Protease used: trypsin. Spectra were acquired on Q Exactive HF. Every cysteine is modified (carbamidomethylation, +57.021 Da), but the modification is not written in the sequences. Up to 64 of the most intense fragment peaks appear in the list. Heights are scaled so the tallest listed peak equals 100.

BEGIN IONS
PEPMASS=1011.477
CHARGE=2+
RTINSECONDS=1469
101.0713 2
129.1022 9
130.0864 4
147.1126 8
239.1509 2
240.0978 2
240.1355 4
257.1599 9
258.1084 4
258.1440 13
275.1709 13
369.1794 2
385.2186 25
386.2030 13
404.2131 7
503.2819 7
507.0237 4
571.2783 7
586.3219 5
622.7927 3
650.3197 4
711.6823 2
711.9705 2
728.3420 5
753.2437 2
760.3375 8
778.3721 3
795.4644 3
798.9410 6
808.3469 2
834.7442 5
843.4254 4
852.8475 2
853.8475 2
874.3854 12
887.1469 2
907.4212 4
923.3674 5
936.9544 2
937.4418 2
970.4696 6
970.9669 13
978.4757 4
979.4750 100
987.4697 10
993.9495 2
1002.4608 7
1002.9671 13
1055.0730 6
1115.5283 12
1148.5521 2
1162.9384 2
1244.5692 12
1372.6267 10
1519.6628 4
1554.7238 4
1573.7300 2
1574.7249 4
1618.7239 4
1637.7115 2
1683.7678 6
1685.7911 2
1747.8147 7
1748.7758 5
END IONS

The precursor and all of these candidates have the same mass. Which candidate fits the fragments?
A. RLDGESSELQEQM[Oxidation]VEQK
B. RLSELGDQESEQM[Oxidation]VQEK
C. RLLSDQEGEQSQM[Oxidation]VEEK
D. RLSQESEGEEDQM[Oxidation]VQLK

Candidate A, RLDGESSELQEQM[Oxidation]VEQK.

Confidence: 99%
Fragment matches:
  147.1126 y1
  275.1709 y2
  404.2131 y3
  503.2819 y4
  650.3197 y5
  778.3721 y6
  907.4212 y7
  1148.5521 y9
  1637.7115 y14
  385.2186 b3
  571.2783 b5
  874.3854 b8
  987.4697 b9
  1115.5283 b10
  1244.5692 b11
  622.7927 b11(2+)
  1372.6267 b12
  1519.6628 b13
  760.3375 b13(2+)
  1618.7239 b14
  129.1022 y1-H2O
  130.0864 y1-NH3
  257.1599 y2-H2O
  258.1440 y2-NH3
  386.2030 y3-H2O
  1573.7300 y14-CH4SO
  1554.7238 b14-CH4SO
  1683.7678 b15-CH4SO
  979.4750 precursor-CH4SO(2+)
  1002.4608 precursor-H2O(2+)
  1002.9671 precursor-NH3(2+)
  240.0978 internal QE-H2O
  258.1084 internal QE
  101.0713 imm Q
  1574.7249 y14-CH4SO 13C